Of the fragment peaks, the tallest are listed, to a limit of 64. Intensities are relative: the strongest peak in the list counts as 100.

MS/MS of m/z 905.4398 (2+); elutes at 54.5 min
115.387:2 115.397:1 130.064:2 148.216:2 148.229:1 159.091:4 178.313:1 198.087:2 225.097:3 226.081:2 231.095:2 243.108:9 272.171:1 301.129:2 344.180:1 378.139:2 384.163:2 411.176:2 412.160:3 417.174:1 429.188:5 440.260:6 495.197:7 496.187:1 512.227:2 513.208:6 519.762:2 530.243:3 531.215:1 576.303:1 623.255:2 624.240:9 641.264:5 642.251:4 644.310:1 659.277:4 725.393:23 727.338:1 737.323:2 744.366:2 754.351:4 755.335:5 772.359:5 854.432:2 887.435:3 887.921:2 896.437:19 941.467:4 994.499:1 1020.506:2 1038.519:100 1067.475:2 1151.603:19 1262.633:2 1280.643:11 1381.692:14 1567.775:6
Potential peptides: {"QNWTELPSEPSTPAPR": "99%"}
Modifications: none; Formula: C79H120N22O27; Monoisotopic mass: 1808.8693 Da; Precursor error: -2.4 ppm; Cleavages seen: 10 of 15; Neutral mass: 1808.865 Da; Order taken from the database: Q1-N2, P10-T12, P13-A14, P15-R16
Labelled peaks:
272.171: y2
440.260: y4
725.393: y7
854.432: y8
941.467: y9
1038.519: y10
519.762: y10^2
1151.603: y11
576.303: y11^2
1280.643: y12
1381.692: y13
1567.775: y14
243.108: b2
429.188: b3
659.277: b5
772.359: b6
1020.506: y10-H2O
1262.633: y12-H2O
225.097: b2-H2O
226.081: b2-NH3
411.176: b3-H2O
412.160: b3-NH3
512.227: b4-H2O
513.208: b4-NH3
641.264: b5-H2O
642.251: b5-NH3
754.351: b6-H2O
755.335: b6-NH3
1067.475: b9-H2O
744.366: a6
896.437: prec-H2O^2
231.095: internal TE
301.129: internal NW
344.180: internal TEL
417.174: internal WTE
531.215: internal NWTE
159.091: imm. W

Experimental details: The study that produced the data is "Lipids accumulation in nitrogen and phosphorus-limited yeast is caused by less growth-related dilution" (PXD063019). Species listed for the study: Yarrowia lipolytica and Rhodotorula toruloides. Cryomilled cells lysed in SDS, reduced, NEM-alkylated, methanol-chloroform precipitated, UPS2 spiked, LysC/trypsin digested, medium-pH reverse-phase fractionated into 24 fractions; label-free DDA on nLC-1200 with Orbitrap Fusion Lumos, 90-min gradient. Conditions of this sample: strain: IFO0880; material: cells; method: label-free data-dependent acquisition, Orbitrap Fusion Lumos. Protease: trypsin. Fragmentation method: HCD.